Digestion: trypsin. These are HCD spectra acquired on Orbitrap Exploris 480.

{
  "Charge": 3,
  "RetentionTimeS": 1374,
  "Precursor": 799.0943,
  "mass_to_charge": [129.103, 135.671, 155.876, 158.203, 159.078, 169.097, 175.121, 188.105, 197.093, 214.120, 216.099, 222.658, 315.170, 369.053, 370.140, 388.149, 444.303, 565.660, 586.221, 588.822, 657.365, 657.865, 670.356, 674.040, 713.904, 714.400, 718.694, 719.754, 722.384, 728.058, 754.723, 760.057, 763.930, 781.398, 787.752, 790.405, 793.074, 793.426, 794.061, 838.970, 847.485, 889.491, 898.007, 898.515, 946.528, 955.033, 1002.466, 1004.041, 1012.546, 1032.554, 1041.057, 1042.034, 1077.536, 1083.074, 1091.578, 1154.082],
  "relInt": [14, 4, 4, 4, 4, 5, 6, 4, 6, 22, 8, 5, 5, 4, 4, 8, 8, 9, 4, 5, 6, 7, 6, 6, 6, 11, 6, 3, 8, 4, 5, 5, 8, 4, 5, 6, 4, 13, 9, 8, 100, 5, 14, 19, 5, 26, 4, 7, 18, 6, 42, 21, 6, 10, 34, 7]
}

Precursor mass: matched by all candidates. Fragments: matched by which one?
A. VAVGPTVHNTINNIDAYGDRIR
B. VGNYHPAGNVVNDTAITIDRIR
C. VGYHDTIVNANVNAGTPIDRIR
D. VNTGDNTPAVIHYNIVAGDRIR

Best fit: D
Ion matches (b and y): 3 for A, 3 for B, 3 for C and 13 for D.

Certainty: confident
Ion assignments:
m/z 847.485: y15(2+)
m/z 1041.057: y19(2+)
m/z 1091.578: y20(2+)
m/z 955.033: y17(2+)
m/z 214.120: b2
m/z 898.515: y16(2+) M+1
m/z 1012.546: y18(2+)
m/z 898.007: y16(2+)
m/z 793.426: parent-17(3+)
m/z 714.400: y12(2+) M+1
m/z 1083.074: y20-17(2+)
m/z 838.970: y15-17(2+)
m/z 444.303: y3
m/z 216.099: int NT
m/z 388.149: int NTGD
m/z 1004.041: y18-17(2+)
m/z 657.865: y11(2+) M+1
m/z 1032.554: y19-17(2+)
m/z 713.904: y12(2+)
m/z 197.093: b2-17
m/z 657.365: y11(2+)
m/z 175.121: y1
m/z 222.658: y3(2+)
m/z 169.097: int PA
m/z 946.528: y17-17(2+)
m/z 315.170: b3
m/z 889.491: y16-17(2+)
m/z 728.058: y20(3+)
m/z 188.105: int NT-28
m/z 159.078: int TG